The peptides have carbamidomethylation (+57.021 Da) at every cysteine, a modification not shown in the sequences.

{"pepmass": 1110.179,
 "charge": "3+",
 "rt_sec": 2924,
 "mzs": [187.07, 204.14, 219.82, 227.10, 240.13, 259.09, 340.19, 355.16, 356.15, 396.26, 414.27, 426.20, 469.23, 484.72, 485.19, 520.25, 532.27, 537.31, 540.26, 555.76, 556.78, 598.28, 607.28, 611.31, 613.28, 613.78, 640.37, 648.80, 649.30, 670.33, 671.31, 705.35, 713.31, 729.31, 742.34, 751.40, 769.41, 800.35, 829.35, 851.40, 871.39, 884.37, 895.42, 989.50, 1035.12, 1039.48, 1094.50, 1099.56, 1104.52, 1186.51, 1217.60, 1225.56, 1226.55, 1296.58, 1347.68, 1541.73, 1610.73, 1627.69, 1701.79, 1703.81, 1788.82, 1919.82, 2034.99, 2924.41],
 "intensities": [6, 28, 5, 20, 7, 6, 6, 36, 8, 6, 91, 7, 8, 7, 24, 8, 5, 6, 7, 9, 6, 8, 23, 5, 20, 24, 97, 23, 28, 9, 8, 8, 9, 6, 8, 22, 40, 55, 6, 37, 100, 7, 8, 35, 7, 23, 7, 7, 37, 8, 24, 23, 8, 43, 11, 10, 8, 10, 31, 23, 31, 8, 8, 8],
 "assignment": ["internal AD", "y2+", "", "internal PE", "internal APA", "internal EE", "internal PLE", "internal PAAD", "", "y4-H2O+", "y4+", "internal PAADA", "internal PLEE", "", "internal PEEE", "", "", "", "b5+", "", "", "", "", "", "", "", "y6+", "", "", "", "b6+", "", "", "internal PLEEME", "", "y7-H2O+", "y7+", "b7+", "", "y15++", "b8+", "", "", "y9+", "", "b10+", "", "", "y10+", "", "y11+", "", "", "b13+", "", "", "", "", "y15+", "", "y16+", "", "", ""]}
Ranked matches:
  APLEEMEAPAADAIMSPEEELDGYEPEPLGK	0.98
Intensity explained: 69%; Bond coverage: 15 of 30; Taxon: Homo sapiens; Observed mass: 3327.515 Da; Order not fixed by the main ion series: A1-E5, P9-A10, A11-A13, I14-M15, P17-E20, G23-Y24, P26-E27, P28-L29, G30-K31

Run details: organism=Homo sapiens. Fragmentation mode: HCD.